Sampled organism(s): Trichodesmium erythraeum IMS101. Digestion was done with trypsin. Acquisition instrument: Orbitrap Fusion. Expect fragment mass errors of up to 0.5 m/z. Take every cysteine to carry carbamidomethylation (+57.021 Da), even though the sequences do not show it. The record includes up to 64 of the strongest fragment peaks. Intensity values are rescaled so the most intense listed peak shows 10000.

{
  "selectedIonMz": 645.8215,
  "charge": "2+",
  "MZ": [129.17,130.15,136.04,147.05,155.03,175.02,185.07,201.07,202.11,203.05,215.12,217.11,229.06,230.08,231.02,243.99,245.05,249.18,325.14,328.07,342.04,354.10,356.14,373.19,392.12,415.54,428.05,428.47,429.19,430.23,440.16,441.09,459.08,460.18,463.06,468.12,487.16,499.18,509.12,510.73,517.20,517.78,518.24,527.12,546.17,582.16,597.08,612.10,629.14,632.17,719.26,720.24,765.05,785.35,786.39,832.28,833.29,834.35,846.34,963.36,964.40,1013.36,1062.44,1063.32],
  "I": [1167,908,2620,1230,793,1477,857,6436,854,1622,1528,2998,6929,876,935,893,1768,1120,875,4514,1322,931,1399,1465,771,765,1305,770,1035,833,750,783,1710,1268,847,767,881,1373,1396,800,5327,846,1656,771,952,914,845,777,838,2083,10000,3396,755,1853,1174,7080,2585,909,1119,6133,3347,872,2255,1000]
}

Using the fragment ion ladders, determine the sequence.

Precursor neutral mass is 1289.628 Da (m/z 645.8215, charge state 2+).

Take water plus a proton (19.018) as the start and read the y series from the C-terminus:
y1 175.02: +156.00 = R
y3 373.19: +198.17 = a mass that would fit P + T, or V + V
y4 460.18: +86.99 = S
y5 517.20: +57.02 = G
y6 632.17: +114.97 = D
y7 719.26: +87.09 = S
y8 832.28: +113.02 = L/I
y9 963.36: +131.08 = M
y10 1062.44: +99.08 = V
What is left from the last y ion to MH+: 228.20 = a mass that would fit D + L/I, or E + V, or M + P, or N + N

b series, read from the N-terminus, starting from a proton (1.007):
b2 229.06: +228.05 = a mass that would fit D + L/I, or E + V, or M + P, or N + N
b3 328.07: +99.01 = V
b4 459.08: +131.01 = M

So far the sequence reads (228.05 Da)VMLSDGS(198.17 Da)R, with masses in place of the unread parts. Mass does not tell L from I, so L stands for either.

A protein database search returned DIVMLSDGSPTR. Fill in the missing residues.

228.05 = DI (calculated 228.111)
198.17 = PT (calculated 198.100)
Total: 1289.629 Da calculated, 1289.628 Da from the precursor.

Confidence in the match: near certain
Marked peaks:
  719.26 y(7)
  832.28 y(8)
  229.06 b(2)
  201.07 a(2)
  963.36 y(9)
  517.20 y(5)
  328.07 b(3)
  720.24 y(7) 13C
  964.40 y(9) 13C
  833.29 y(8) 13C
  1062.44 y(10)
  632.17 y(6)
  459.08 b(4)
  175.02 y(1)
  373.19 y(3)
  356.14 y(3)-NH3
  499.18 y(5)-H2O
  460.18 y(4)
  1063.32 y(10) 13C
  441.09 b(4)-H2O